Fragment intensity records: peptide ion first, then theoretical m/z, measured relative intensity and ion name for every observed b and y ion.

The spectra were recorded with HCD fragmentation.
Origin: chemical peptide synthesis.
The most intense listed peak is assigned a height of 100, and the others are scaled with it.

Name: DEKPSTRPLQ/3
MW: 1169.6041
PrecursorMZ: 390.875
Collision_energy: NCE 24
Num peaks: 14
147.076 24 y1
245.077 6 b2
260.160 1 y2
357.213 6 y3
399.727 4 y7++
407.706 24 b7++
456.233 16 b8++
463.775 16 y8++
512.775 100 b9++
528.296 2 y9++
557.257 1 b5
614.362 5 y5
701.394 1 y6
798.447 4 y7

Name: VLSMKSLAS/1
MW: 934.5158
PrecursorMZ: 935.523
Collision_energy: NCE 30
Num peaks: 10
213.160 30 b2
300.192 100 b3
431.232 19 b4
505.298 41 y5
559.327 32 b5
636.339 12 y6
646.359 90 b6
723.371 22 y7
759.443 47 b7
830.480 53 b8

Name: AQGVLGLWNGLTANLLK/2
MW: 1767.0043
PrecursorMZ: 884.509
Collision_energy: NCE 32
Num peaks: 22
147.113 14 y1
200.103 75 b2
257.124 100 b3
260.197 19 y2
356.193 33 b4
373.281 10 y3
469.277 6 b5
487.324 20 y4
526.298 5 b6
558.361 16 y5
565.322 1 y10++
639.382 3 b7
659.409 21 y6
772.493 5 y7
825.462 2 b8
829.514 20 y8
943.557 22 y9
1129.636 33 y10
1242.720 8 y11
1299.742 35 y12
1412.826 19 y13
1568.916 3 y15

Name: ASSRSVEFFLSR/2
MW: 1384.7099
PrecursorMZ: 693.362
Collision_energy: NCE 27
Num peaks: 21
159.076 9 b2
175.119 72 y1
262.151 17 y2
375.235 10 y3
402.210 29 b4
489.242 10 b5
506.248 7 b9++
522.303 20 y4
570.812 6 y9++
588.310 9 b6
606.306 10 b11++
614.328 17 y10++
669.372 100 y5
717.353 87 b7
798.414 47 y6
864.421 26 b8
897.483 27 y7
984.515 84 y8
1011.489 44 b9
1124.573 55 b10
1211.605 34 b11

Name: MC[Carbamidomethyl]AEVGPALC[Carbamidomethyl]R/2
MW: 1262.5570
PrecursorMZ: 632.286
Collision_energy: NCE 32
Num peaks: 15
175.119 5 y1
292.078 38 b2
308.665 1 y5++
335.150 5 y2
363.116 22 b3
448.234 4 y3
492.158 20 b4
519.271 2 y4
591.227 2 b5
616.324 29 y5
673.345 100 y6
772.413 47 y7
901.456 31 y8
972.493 68 y9
1132.524 9 y10

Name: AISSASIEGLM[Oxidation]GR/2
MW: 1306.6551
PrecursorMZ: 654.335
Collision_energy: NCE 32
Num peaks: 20
175.119 5 y1
185.128 76 b2
232.140 13 y2
272.160 22 b3
339.666 2 y6++
359.193 6 b4
379.176 13 y3
396.208 3 y7++
430.230 6 b5
475.242 1 y9++
492.260 7 y4
517.262 8 b6
549.281 75 y5
678.324 100 y6
759.388 2 b8
791.408 41 y7
878.440 99 y8
949.477 35 y9
1036.509 30 y10
1123.541 82 y11

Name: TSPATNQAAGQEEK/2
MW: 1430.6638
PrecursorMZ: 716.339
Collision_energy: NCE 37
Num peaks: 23
147.113 29 y1
189.087 25 b2
276.155 37 y2
286.140 4 b3
357.177 9 b4
405.198 24 y3
458.225 2 b5
487.731 1 y9++
533.257 13 y4
538.254 5 y10++
572.267 7 b6
590.278 94 y5
622.299 63 y12++
661.315 94 y6
665.815 2 y13++
700.326 2 b7
732.352 100 y7
842.400 9 b9
860.411 24 y8
974.454 46 y9
1075.501 66 y10
1146.539 33 y11
1243.591 19 y12